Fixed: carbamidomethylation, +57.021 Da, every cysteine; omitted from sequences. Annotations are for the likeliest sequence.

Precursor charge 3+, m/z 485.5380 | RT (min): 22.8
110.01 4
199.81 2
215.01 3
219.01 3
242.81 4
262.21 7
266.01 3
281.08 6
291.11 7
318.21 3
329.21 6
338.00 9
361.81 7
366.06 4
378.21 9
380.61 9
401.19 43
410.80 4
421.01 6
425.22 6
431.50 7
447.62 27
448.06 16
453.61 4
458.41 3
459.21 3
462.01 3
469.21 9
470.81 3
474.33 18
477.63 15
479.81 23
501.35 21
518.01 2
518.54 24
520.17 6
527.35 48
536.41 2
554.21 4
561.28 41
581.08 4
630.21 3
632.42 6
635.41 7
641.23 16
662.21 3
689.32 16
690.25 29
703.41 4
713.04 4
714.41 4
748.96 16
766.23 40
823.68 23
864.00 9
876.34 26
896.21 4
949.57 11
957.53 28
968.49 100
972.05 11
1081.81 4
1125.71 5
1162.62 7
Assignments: 401.19 (y3 +PER), 561.28 (y4 +C), 689.32 (y6 +GA), 410.80 (y7++ +M), 318.21 (b5++), 766.23 (b6 +M), 447.62 (b8++ +GA), 527.35 (b9++ +C), 876.34 (b8-H2O), 479.81 (precursor-H2O+++)
Plausible peptides:
- RCGTCMGACPER | near certain
Chemical formula: C53H91N21O19S4
Precursor mass error: +16.4 ppm
Bonds covered: 4 of 11
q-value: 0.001
Protein match: Quinone interacting membrane bound oxidoreductase, subunit B (qmoB, A0A975BTP3)
Neutral mass: 1453.592 Da
Order taken from the database: R1-C5, G7-A8, P10-R12

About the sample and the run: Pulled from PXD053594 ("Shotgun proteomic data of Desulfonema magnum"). Organism of origin: Desulfonema magnum str. Montpellier. The study asks how the sulfate-reducing Desulfobacteraceae family achieves its broad substrate range, using proteogenomics of six representative species grown on many substrates. This dataset holds shotgun proteomes of Desulfonema magnum cells grown with different single organic substrates (aliphatic acids and aromatic compounds), one run per substrate here. Peptides were produced with trypsin as the protease. The mass spectrometer was Bruker Daltonics amaZon series. Fragment m/z values are accurate only to about 0.5.